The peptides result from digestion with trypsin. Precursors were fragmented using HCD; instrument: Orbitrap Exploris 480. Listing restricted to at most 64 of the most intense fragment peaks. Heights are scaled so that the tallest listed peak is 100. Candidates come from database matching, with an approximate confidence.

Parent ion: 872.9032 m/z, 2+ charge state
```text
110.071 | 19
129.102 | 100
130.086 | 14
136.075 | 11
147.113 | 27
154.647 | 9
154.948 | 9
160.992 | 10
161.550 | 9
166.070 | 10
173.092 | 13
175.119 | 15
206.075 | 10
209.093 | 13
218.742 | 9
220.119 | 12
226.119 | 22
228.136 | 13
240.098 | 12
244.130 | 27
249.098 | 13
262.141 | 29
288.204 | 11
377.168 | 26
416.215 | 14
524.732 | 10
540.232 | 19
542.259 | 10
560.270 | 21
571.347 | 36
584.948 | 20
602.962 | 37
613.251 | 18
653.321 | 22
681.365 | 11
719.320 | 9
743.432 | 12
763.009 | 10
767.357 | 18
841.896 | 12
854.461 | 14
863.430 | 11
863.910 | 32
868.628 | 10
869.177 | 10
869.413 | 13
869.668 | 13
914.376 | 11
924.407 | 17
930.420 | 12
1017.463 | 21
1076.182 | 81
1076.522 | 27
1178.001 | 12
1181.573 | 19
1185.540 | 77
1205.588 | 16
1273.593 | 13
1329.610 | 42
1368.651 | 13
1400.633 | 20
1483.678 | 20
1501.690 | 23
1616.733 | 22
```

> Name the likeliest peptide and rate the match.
{"KDTAGSPASYNLYDDK": "99%"}

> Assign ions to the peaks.
y1-H2O at 129.102, y1-NH3 at 130.086, Imm-Y at 136.075, y1 at 147.113, int TA at 173.092, b2-H2O at 226.119, int NL at 228.136, b2 at 244.130, y2 at 262.141, y3 at 377.168, b4 at 416.215, y4 at 540.232, b6-H2O at 542.259, b6 at 560.270, y5 at 653.321, y6 at 767.357, p-H2O++ at 863.910, y7 at 930.420, y8 at 1017.463, y10 at 1185.540, b12 at 1205.588, y12 at 1329.610, b13 at 1368.651, y13 at 1400.633, b14 at 1483.678, y14 at 1501.690, y15 at 1616.733

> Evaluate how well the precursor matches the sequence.
m/z calculated: 872.9049. Resulting error: -1.9 ppm.

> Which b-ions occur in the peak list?
b2, b4, b6, b12, b13 and b14.

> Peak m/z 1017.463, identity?
m/z 1017.463 is assigned as y8, that is, the last 8 residues (SYNLYDDK), charge 1+.